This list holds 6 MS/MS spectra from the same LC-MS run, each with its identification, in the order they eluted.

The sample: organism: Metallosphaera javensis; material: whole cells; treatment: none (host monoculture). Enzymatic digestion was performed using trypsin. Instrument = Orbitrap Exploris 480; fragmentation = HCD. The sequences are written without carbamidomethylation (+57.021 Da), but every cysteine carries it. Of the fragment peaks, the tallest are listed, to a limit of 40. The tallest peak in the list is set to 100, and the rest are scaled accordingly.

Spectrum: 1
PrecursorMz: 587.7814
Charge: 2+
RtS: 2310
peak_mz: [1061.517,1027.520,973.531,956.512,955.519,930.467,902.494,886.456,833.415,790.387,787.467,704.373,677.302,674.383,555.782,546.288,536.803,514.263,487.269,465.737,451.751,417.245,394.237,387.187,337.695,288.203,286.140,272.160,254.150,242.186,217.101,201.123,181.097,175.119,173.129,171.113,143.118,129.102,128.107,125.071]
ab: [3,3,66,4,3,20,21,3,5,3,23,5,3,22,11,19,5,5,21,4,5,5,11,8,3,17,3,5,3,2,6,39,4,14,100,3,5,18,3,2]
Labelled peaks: {"175.119": "y1", "704.373": "y5", "833.415": "y6", "930.467": "y7", "465.737": "y7^2", "1027.520": "y8", "514.263": "y8^2", "181.097": "b2-CH4SO", "217.101": "a2", "555.782": "precursor-CH4SO^2"}
Candidate sequences: {"M(+15.99)PPELETWR": "90%"}
Intensity explained: 15%
Measured neutral mass: 1173.548 Da

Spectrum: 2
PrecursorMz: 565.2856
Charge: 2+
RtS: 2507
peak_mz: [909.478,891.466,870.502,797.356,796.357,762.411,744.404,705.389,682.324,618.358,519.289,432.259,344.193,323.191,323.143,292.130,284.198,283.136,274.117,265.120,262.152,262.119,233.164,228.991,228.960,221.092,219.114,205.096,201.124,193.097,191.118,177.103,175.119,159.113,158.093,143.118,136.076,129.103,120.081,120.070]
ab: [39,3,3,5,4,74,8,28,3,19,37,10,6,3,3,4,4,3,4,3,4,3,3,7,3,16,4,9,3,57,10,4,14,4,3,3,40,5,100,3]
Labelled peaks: {"175.119": "y1", "262.152": "y2", "432.259": "y4", "519.289": "y5", "618.358": "y6", "705.389": "y7", "762.411": "y8", "909.478": "y9", "221.092": "b2", "158.093": "y1-NH3", "344.193": "y7-H2O^2", "744.404": "y8-H2O", "891.466": "y9-H2O", "193.097": "a2", "177.103": "FG-CO internal", "201.124": "LS internal", "205.096": "FG internal", "274.117": "FGS-H2O internal", "292.130": "FGS internal", "120.081": "immonium F", "136.076": "immonium Y"}
Candidate sequences: {"GYFGSVSGLSR": "99%"}
Intensity explained: 87%
Measured neutral mass: 1128.557 Da

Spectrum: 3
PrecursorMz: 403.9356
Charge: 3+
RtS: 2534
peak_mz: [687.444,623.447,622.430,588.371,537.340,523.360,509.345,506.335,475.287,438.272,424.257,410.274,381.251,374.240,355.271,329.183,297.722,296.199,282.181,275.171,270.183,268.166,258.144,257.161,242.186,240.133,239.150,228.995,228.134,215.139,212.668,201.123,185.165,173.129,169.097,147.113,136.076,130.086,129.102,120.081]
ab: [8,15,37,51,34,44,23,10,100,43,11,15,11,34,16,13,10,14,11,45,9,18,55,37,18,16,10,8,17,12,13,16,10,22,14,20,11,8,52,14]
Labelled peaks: {"147.113": "y1", "275.171": "y2", "374.240": "y3", "475.287": "y4", "588.371": "y5", "687.444": "y6", "242.186": "b2", "355.271": "b3", "523.360": "b5", "622.430": "b6", "129.102": "y1-H2O", "130.086": "y1-NH3", "257.161": "y2-H2O", "258.144": "y2-NH3", "506.335": "b5-NH3", "410.274": "b8-NH3^2", "169.097": "PA internal", "173.129": "TV-CO internal", "201.123": "TV internal", "215.139": "IT internal", "228.134": "VQ internal", "268.166": "PAV internal", "282.181": "LPA internal", "329.183": "TVQ internal", "381.251": "LPAV internal"}
Candidate sequences: {"LKLPAVITVQK": "99%"}
Intensity explained: 74%
Measured neutral mass: 1208.785 Da

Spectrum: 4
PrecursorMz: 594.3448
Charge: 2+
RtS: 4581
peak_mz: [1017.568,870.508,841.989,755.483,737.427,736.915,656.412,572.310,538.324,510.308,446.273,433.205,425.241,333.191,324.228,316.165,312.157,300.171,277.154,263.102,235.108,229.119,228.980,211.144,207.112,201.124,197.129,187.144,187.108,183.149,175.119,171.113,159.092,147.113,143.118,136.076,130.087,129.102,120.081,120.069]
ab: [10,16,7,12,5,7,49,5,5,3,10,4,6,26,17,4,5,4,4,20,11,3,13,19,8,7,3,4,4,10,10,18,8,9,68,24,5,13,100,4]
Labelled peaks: {"147.113": "y1", "333.191": "y2", "446.273": "y3", "656.412": "y5", "755.483": "y6", "870.508": "y7", "1017.568": "y8", "171.113": "b2", "433.205": "b4", "129.102": "y1-H2O", "130.087": "y1-NH3", "316.165": "y2-NH3", "300.171": "b3-H2O", "143.118": "a2", "183.149": "PL-CO internal", "197.129": "VP internal", "211.144": "PL internal", "235.108": "FD-CO internal", "263.102": "FD internal", "312.157": "DVP internal", "324.228": "PLI internal", "425.241": "DVPL internal", "510.308": "PLIW internal", "120.081": "immonium F", "159.092": "immonium W"}
Candidate sequences: {"GLFDVPLIWK": "99%"}
Intensity explained: 81%
Measured neutral mass: 1186.675 Da

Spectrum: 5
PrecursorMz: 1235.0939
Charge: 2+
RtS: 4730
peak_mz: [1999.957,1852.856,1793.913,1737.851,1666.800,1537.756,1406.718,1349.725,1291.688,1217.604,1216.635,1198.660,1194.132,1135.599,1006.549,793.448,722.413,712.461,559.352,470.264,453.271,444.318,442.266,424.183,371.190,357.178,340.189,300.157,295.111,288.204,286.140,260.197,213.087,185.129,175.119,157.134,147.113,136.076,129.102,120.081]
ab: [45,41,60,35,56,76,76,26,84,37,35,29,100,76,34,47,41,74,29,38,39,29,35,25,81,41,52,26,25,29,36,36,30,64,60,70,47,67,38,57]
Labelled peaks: {"147.113": "y1", "260.197": "y2", "444.318": "y4", "559.352": "y5", "722.413": "y6", "793.448": "y7", "1006.549": "y9", "1135.599": "y10", "1291.688": "y12", "1406.718": "y13", "1537.756": "y14", "1666.800": "y15", "1737.851": "y16", "1852.856": "y17", "1999.957": "y18", "185.129": "b2", "371.190": "b4", "470.264": "b5", "129.102": "y1-H2O", "157.134": "a2", "442.266": "a5", "286.140": "ADV internal", "300.157": "IAD internal", "120.081": "immonium F", "136.076": "immonium Y"}
Candidate sequences: {"AIADVFDAEMDGVENVAYDALLK": "99%"}
Intensity explained: 66%
Measured neutral mass: 2468.173 Da

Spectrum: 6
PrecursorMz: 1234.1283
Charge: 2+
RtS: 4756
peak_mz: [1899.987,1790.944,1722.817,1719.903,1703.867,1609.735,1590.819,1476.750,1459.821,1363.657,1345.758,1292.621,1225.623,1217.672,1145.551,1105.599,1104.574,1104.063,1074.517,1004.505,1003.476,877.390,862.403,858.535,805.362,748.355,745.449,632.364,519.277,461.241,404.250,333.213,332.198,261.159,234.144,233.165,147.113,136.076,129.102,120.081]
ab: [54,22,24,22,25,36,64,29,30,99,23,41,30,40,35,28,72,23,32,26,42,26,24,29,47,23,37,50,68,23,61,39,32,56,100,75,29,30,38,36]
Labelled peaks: {"147.113": "y1", "234.144": "y2", "333.213": "y3", "404.250": "y4", "519.277": "y5", "632.364": "y6", "745.449": "y7", "858.535": "y8", "1217.672": "y11", "1345.758": "y12", "1459.821": "y13", "1719.903": "y15", "1790.944": "y16", "1104.063": "y20^2", "261.159": "b2", "332.198": "b3", "461.241": "b4", "748.355": "b7", "877.390": "b8", "1363.657": "b12", "1609.735": "b14", "805.362": "b14^2", "1722.817": "b15", "129.102": "y1-H2O", "233.165": "a2", "1225.623": "precursor-NH3^2", "120.081": "immonium F"}
Candidate sequences: {"FIAESEAEMNKIMDIIIDAVSK": "99%"}
Intensity explained: 69%
Measured neutral mass: 2466.242 Da